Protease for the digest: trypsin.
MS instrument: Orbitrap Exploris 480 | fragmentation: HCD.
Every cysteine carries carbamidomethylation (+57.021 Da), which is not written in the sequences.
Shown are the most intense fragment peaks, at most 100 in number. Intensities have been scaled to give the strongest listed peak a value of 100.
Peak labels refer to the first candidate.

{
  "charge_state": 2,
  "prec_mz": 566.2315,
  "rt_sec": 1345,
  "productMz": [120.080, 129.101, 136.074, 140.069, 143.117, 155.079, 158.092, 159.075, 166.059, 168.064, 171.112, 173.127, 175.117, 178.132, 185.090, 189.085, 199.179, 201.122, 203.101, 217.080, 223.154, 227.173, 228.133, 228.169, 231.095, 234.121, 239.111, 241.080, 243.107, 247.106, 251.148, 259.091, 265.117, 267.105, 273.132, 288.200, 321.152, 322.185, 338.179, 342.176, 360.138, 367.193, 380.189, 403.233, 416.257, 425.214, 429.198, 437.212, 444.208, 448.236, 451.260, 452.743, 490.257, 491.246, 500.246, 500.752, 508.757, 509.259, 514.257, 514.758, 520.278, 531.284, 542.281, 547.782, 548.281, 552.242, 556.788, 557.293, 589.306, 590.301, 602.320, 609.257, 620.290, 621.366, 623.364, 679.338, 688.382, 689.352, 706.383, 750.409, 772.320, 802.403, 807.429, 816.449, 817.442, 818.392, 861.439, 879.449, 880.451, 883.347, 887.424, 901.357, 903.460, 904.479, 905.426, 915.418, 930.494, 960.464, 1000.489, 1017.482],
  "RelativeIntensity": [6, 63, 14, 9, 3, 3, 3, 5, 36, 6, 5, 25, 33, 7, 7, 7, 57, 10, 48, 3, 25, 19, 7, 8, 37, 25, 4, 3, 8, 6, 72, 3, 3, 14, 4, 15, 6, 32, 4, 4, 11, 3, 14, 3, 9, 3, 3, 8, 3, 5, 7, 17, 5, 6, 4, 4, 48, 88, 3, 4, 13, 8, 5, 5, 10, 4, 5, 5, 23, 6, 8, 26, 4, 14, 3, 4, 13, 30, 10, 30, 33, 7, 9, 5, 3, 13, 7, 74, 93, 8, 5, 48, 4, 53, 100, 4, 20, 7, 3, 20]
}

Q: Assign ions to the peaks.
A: 175.117 (y1); 322.185 (y2); 437.212 (y3); 552.242 (y4); 609.257 (y5); 772.320 (y6); 901.357 (y7); 231.095 (b2); 360.138 (b3); 158.092 (y1-NH3); 883.347 (y7-H2O); 203.101 (a2); 120.080 (Imm-F); 136.074 (Imm-Y)

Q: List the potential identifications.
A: TEEYGDDFR, firm
Further peaks fit a co-eluting peptide: LHEEGIIYR (2+), giving 251.148 (b2); 338.179 (y2); 380.189 (b3); 451.260 (y3); 621.366 (y5); 679.338 (b6); 750.409 (y6); 879.449 (y7)